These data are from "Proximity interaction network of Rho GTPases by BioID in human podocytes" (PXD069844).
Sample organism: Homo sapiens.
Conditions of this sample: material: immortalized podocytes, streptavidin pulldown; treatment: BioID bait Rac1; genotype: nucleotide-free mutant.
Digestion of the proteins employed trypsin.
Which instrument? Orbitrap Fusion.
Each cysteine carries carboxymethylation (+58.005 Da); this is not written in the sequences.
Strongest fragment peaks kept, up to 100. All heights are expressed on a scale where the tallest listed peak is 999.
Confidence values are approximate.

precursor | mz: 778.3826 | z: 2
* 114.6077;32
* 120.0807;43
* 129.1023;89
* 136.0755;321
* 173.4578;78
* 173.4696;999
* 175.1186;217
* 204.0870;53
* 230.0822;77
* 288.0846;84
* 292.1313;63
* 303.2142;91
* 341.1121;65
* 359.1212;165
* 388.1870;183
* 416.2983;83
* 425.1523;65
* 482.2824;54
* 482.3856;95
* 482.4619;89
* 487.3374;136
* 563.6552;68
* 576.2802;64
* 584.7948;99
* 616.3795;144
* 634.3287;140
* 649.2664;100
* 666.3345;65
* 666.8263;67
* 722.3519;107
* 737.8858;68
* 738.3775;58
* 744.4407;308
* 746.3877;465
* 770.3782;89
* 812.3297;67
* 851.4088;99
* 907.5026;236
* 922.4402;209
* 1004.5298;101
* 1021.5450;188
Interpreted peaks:
175.1186: y1 +R
303.2142: y2 +K
416.2983: y3 +L
487.3374: y4 +A
616.3795: y5 +E
744.4407: y6 +Q
907.5026: y7 +Y
1021.5450: y8 +N
584.7948: y9(2+) +M(+15.99)
388.1870: b3 +(-17.03)-QLY
649.2664: b5 +M(+15.99)N
812.3297: b6 +Y
576.2802: y9-NH3(2+)
746.3877: prec-CH4SO(2+)
292.1313: YQ internal
425.1523: YM(+15.99)N internal
136.0755: immonium Y
Putative peptide: (-17.03)-QLYM(+15.99)NYQEALKR
Assignment confidence: 99%
Modifications: cyclisation to pyroglutamate on the N-terminus and oxidation on M4
Molecular formula: C69H106N18O21S
Bond coverage: 9 of 11
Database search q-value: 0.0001
From protein: Ras-associated and pleckstrin homology domains-containing protein 1 (RAPH1, Q70E73)
Protein's organism: Homo sapiens
Observed mass: 1554.751 Da
Order not shown by the fragments: Q1-Y3